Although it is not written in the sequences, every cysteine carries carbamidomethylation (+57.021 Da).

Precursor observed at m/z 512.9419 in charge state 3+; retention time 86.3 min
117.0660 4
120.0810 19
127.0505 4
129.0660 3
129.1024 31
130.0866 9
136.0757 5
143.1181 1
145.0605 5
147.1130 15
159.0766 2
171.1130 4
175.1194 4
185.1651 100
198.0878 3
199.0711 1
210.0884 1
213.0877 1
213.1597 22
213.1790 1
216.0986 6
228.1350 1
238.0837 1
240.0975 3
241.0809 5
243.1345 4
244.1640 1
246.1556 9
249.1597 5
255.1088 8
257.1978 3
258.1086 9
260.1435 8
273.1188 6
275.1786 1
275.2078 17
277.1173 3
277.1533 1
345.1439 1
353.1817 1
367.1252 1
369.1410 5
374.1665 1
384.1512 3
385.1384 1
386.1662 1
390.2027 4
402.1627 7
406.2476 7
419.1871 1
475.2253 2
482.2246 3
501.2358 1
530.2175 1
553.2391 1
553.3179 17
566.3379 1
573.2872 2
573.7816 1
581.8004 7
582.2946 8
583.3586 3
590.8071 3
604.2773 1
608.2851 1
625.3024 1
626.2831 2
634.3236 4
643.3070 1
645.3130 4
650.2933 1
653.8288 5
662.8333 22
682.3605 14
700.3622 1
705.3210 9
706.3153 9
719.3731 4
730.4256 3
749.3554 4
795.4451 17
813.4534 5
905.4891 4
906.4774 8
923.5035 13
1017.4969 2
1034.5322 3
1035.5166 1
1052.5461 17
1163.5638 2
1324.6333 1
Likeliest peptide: VIGSQEQLEFMKK, 99%
Chemical formula: C68H113N17O21S | Matched intensity: 79% | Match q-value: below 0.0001 | Protein: Acetyl-CoA carboxylase (pod-2, H2L0M0) | Protein's organism: Caenorhabditis elegans
Fragment matches: 185.1651 [a2] | 129.1024 [y1-H2O] | 213.1597 [b2] | 662.8333 [y11++] | 120.0810 [imm F] | 1052.5461 [y8] | 795.4451 [y6] | 553.3179 [y4] | 275.2078 [y2] | 147.1130 [y1] | 682.3605 [y5] | 923.5035 [y7] | 130.0866 [y1-NH3] | 258.1086 [int. QE] | 255.1088 [int. GSQ-H2O] | 582.2946 [y9-NH3++] | 906.4774 [y7-NH3] | 260.1435 [int. MK] | 406.2476 [y3] | 581.8004 [y9-H2O++] | 402.1627 [int. GSQE] | 216.0986 [int. SQ] | 273.1188 [int. GSQ] | 145.0605 [int. GS] | 653.8288 [y11-H2O++] | 390.2027 [int. LEF] | 117.0660 [int. GS-CO] | 634.3236 [y10++] | 127.0505 [int. GS-H2O] | 905.4891 [y7-H2O] | 171.1130 [int. IG] | 719.3731 [y12++] | 243.1345 [int. LE] | 198.0878 [int. SQ-H2O] | 1034.5322 [y8-H2O] | 240.0975 [int. QE-H2O] | 257.1978 [y2-H2O] | 277.1173 [int. EF] | 590.8071 [y9++] | 1035.5166 [y8-NH3] | 143.1181 [int. IG-CO] | 386.1662 [int. QEQ] | 345.1439 [int. SQE]
Apparently also in the isolation window: KGVAINFVTENDAR (3+, m/z 511.94): 175.1194 [y1] | 246.1556 [y2] | 475.2253 [y4] | 583.3586 [b6] | 705.3210 [y6] | 730.4256 [b7]

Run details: The sample analysed here came from Caenorhabditis elegans. Experimental condition: material: whole animals, neuronal proteins labelled by TurboID; genotype: pan-neuronal pkc-1(A160E) gain of function; pan-neuronal TurboID; time: young adult; extract: streptavidin-enriched proteins, total peptides. Peptides were produced with trypsin as the protease. Measured on Q Exactive HF (HCD).